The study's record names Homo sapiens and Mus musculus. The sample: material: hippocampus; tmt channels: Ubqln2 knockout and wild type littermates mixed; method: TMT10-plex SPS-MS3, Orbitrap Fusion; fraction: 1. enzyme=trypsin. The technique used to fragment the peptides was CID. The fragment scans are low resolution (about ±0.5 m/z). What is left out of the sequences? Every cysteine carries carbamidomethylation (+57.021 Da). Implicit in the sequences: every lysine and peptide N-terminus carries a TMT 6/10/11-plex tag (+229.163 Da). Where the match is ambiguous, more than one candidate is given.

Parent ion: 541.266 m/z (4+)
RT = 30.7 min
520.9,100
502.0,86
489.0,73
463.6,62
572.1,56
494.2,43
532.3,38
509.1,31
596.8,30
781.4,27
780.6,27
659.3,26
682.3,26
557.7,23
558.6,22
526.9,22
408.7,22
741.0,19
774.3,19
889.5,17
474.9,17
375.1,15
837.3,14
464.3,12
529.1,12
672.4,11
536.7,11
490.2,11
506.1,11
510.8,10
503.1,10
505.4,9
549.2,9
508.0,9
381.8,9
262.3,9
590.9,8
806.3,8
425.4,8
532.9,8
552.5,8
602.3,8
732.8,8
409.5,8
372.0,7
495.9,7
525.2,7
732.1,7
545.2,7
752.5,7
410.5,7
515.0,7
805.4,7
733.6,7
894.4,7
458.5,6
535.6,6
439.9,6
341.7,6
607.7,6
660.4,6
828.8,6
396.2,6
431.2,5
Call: AIMHHEGHMDDGLNLSR
Posterior probability: 99%
Close rivals: none found
PTMs: only the fixed ones
Molecular formula: C87[13C]4H145N28[15N]O28S2
Share of listed intensity explained: 64%
Backbone bonds with an ion: 11 of 16
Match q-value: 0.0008
From protein: Ryanodine receptor 2 (Ryr2, E9Q401)
Protein positions: 391-407
Precursor neutral mass: 2161.035 Da
Order not fixed by the main ion series: A1-M3, G7-H8, L15-R17
Annotation:
520.9,100 <b12+++>
502.0,86 <b11+++>
489.0,73 <y4>
463.6,62 <b10+++>
572.1,56 <b8++>
494.2,43 <y13+++>
532.3,38 <?>
509.1,31 <?>
596.8,30 <b14+++>
781.4,27 <?>
780.6,27 <b12++>
659.3,26 <y6>
682.3,26 <b4>
557.7,23 <?>
558.6,22 <?>
526.9,22 <?>
408.7,22 <?>
741.0,19 <y13++>
774.3,19 <y7>
889.5,17 <y8>
474.9,17 <b6++>
375.1,15 <y3>
837.3,14 <b13++>
464.3,12 <?>
529.1,12 <?>
672.4,11 <y12++>
536.7,11 <precursor-H2O++++>
490.2,11 <y4 iso1>
506.1,11 <?>
510.8,10 <y9++>
503.1,10 <?>
505.4,9 <?>
549.2,9 <?>
508.0,9 <?>
381.8,9 <?>
262.3,9 <?>
590.9,8 <?>
806.3,8 <?>
425.4,8 <?>
532.9,8 <?>
552.5,8 <?>
602.3,8 <y5>
732.8,8 <?>
409.5,8 <?>
372.0,7 <?>
495.9,7 <?>
525.2,7 <?>
732.1,7 <?>
545.2,7 <b3>
752.5,7 <b11++>
410.5,7 <?>
515.0,7 <?>
805.4,7 <?>
733.6,7 <?>
894.4,7 <b14++>
458.5,6 <?>
535.6,6 <?>
439.9,6 <?>
341.7,6 <b4++>
607.7,6 <y11++>
660.4,6 <y6 iso1>
828.8,6 <?>
396.2,6 <b2-H2O>
431.2,5 <?>